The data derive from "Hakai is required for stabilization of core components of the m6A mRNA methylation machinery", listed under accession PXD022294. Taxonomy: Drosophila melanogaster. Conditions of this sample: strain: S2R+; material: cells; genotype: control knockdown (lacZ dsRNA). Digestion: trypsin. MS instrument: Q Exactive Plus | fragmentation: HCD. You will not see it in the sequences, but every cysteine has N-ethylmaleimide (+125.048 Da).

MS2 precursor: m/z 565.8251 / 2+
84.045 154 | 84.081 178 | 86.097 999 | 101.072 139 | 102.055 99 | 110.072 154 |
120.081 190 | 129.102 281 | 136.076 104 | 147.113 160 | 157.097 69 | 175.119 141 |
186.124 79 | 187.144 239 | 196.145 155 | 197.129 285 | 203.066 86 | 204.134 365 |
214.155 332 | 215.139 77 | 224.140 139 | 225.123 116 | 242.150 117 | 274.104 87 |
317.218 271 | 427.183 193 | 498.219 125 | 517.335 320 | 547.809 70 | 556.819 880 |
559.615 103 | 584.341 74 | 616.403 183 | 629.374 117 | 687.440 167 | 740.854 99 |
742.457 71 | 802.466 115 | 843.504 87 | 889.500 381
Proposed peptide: QLSDAVSIIGK [high]
Precursor error: +1.2 ppm
Explained intensity: 73%
Cleavages seen: 8 of 10
Protein match: Exportin-2 (Cse1, Q9XZU1)
Taxon: Drosophila melanogaster
Order taken from the database: Q1-L2, S7-I8
Fragment assignments:
84.045 → Q-NH3 immonium
84.081 → K-NH3 immonium
86.097 → L/I immonium
101.072 → a1+
129.102 → y1-H2O+
147.113 → y1+
186.124 → y2-H2O+
203.066 → internal-SD
204.134 → y2+
214.155 → a2+
224.140 → b2-H2O+
225.123 → b2-NH3+
242.150 → b2+
274.104 → internal-SDA
317.218 → y3+
427.183 → b4-NH3+
498.219 → b5-NH3+
517.335 → y5+
556.819 → precursor-H2O++
616.403 → y6+
687.440 → y7+
802.466 → y8+
889.500 → y9+